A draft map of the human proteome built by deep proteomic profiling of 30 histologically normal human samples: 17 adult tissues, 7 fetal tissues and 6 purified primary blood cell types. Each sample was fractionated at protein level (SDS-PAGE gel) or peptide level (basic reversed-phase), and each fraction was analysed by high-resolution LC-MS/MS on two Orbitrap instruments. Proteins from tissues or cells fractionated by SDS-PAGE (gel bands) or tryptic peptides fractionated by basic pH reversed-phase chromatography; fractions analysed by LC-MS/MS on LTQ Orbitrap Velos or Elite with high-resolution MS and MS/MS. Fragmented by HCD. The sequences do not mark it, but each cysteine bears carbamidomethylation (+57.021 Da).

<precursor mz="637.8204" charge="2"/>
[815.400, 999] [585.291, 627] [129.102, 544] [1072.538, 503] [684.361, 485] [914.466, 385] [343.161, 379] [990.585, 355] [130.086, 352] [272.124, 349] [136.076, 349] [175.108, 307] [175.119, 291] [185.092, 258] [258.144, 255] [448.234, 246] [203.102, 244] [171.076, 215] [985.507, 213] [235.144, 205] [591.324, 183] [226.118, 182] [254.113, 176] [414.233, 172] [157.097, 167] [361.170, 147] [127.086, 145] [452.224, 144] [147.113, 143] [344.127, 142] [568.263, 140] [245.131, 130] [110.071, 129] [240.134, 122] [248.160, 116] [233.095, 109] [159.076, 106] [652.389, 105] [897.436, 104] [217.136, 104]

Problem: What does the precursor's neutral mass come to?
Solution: In daltons, 1273.626, from (m/z − 1.00728) × 2.

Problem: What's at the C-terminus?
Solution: R, arginine.

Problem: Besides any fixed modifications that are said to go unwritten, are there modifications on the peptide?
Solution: The answer is no.

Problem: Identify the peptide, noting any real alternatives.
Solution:
1. TTSAVMVHCLR [near certain]

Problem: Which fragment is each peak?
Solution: 110.071 -> imm(H); 159.076 -> int. SA; 175.108 -> a2; 175.119 -> y1; 185.092 -> b2-H2O; 203.102 -> b2; 240.134 -> int. SAV-H2O; 258.144 -> int. SAV; 272.124 -> b3-H2O; 343.161 -> b4-H2O; 361.170 -> b4; 448.234 -> y3; 568.263 -> y4-NH3; 585.291 -> y4; 684.361 -> y5; 815.400 -> y6; 897.436 -> y7-NH3; 914.466 -> y7; 985.507 -> y8; 1072.538 -> y9